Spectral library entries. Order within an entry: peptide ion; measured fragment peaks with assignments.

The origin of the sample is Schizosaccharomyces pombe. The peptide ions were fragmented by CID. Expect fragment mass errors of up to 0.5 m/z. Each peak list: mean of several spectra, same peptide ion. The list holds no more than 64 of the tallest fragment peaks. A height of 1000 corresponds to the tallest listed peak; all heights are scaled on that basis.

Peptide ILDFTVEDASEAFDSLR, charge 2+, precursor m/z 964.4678
```
- 375.30  183 = y3
- 490.30  563 = y4
- 637.30  575 = y5
- 638.50  122
- 653.20  132
- 671.40  157 = b6-H2O
- 689.40  166 = b6
- 708.40  1000 = y6
- 709.50  187 = y6 isotope
- 800.40  208 = b7-H2O
- 818.40  193 = b7
- 819.00  120
- 837.40  407 = y7
- 842.50  133
- 851.40  125 = y15 2+
- 870.10  123
- 881.50  135
- 907.30  119 = y8-NH3
- 910.70  133
- 915.40  148 = b8-H2O
- 924.40  893 = y8
- 925.30  221 = y8 isotope
- 929.00  303
- 932.90  335
- 933.60  236 = b8
- 937.60  254
- 938.70  352
- 943.50  297
- 946.30  629
- 947.00  324
- 949.30  221
- 952.80  266
- 955.60  169 = p-H2O 2+
- 986.50  201 = b9-H2O
- 995.50  400 = y9
- 996.50  141 = y9 isotope
- 1004.50  263 = b9
- 1062.70  146
- 1073.60  184 = b10-H2O
- 1091.70  174 = b10
- 1092.60  158
- 1110.40  705 = y10
- 1111.50  172 = y10 isotope
- 1145.80  132
- 1202.50  319 = b11-H2O
- 1203.50  148 = b11-H2O isotope
- 1220.70  297 = b11
- 1221.60  257 = b11 isotope
- 1222.60  146
- 1237.60  137
- 1239.50  965 = y11
- 1240.50  256 = y11 isotope
- 1273.60  256 = b12-H2O
- 1290.40  140
- 1291.50  266 = b12
- 1292.50  141 = b12 isotope
- 1338.50  320 = y12
- 1420.70  276 = b13-H2O
- 1438.60  388 = b13
- 1439.70  376
- 1441.00  126
- 1553.70  202 = b14
- 1735.90  132 = b16-H2O
- 1754.80  167
```
Chance of being right: 99%

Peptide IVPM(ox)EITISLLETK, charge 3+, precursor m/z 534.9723
```
- 213.10  115 = b2
- 336.60  87
- 377.20  156 = y3
- 402.30  104 = y7 2+
- 425.10  81
- 443.40  99
- 448.30  236 = b8-H2O 2+
- 452.20  99
- 458.70  120
- 468.10  107
- 480.40  92
- 484.10  93
- 489.50  112
- 490.30  592 = y4
- 491.90  183 = b9-H2O 2+
- 493.90  94
- 497.60  139
- 499.10  160
- 500.80  135
- 503.40  99
- 505.00  86
- 508.60  122
- 512.30  98
- 513.90  175
- 516.30  225
- 517.30  490
- 519.50  160
- 522.40  206
- 524.30  150
- 525.80  520
- 526.50  261
- 528.40  79
- 548.40  439 = b10-H2O 2+
- 554.50  151
- 557.40  154 = b10 2+
- 577.70  166
- 586.30  83 = b5
- 588.50  111
- 595.20  78
- 603.60  222
- 606.60  77
- 613.80  270 = b11 2+
- 614.80  79
- 632.40  74
- 643.00  95
- 652.60  191
- 661.90  80
- 680.40  94
- 683.30  76
- 687.10  573 = y12-H2O 2+
- 690.40  414 = y6
- 696.00  1000 = y12 2+
- 699.30  126 = b6
- 700.80  128
- 701.40  119
- 728.90  75 = b13 2+
- 736.20  124
- 782.20  145
- 800.50  172 = b7
- 803.60  143 = y7
- 848.90  108
- 904.40  159
- 913.50  113 = b8
- 982.20  88
```
Chance of being right: 99%